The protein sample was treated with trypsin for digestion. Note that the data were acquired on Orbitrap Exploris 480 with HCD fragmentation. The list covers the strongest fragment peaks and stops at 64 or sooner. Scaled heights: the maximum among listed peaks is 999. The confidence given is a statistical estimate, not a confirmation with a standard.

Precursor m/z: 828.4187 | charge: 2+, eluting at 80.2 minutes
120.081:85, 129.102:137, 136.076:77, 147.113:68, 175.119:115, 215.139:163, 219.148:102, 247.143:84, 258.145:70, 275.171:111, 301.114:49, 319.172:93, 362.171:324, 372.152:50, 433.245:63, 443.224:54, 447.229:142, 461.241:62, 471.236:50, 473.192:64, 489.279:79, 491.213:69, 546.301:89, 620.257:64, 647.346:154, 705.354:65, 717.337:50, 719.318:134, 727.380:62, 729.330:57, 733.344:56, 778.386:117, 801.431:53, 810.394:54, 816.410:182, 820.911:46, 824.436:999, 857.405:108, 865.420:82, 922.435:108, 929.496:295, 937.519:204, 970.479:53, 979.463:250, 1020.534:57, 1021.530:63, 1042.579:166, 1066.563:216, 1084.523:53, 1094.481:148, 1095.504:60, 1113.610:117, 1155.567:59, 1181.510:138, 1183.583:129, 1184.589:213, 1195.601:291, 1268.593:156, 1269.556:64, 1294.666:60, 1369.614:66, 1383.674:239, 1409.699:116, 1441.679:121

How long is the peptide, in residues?
15 residues long.

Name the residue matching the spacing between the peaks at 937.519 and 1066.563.
They sit 129.044 apart, and that matches glutamate (E) (residue mass 129.043).

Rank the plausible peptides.
VFDVEELPTHGGSLR
Reliability: very strong
Runners-up: nothing close

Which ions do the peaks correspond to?
120.081	immonium F
175.119	y1
219.148	a2
247.143	b2
258.145	int GSL
362.171	b3
433.245	a4
443.224	b4-H2O
461.241	b4
489.279	y5
491.213	int FDVE
705.354	y13^2+
719.318	b6
727.380	y7
824.436	y8
937.519	y9
1066.563	y10
1195.601	y11
1294.666	y12
1409.699	y13
Probable co-eluting peptide: KLSDGSEVLLATSSDGGSMTVQSGR (3+, m/z 828.07): y3 319.172, y4 447.229, y5 546.301, y6 647.346, b7 717.337, y7 778.386, b8 816.410, y8 865.420, y9 922.435, b9 929.496, y10 979.463, b10 1042.579, y11 1094.481, b11 1113.610